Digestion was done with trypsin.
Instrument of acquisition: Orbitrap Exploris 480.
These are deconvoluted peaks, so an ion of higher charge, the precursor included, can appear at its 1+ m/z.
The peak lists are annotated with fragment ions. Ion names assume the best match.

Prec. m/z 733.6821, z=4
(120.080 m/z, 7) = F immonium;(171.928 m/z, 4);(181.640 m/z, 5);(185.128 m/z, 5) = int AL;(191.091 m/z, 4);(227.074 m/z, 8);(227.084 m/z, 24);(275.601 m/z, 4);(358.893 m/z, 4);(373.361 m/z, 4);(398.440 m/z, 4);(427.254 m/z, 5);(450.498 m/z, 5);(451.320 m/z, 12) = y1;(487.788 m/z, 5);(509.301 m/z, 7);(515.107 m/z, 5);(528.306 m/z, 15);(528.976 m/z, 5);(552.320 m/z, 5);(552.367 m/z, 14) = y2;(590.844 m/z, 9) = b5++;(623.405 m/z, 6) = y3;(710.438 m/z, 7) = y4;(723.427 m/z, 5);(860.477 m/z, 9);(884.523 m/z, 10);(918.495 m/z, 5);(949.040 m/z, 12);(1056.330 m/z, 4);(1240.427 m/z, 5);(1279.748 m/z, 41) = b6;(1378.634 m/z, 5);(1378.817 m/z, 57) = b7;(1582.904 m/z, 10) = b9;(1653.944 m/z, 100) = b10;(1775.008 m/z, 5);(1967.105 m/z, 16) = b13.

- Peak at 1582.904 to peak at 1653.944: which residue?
  The gap comes to 71.040. The residue that fits is alanine (A), residue mass 71.037.

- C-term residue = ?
  It is lysine (K).

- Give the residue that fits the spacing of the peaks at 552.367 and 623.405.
  Between the peaks lies a gap of 71.038, matching alanine (A), for which the residue mass is 71.037.

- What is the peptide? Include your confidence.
  (+304.21)-NVDK(+304.21)DVVFGALEAALASATK(+304.21)
Conf.: 0.99
Could also be: nothing close

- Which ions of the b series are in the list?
  b5, b6, b7, b9, b10 and b13.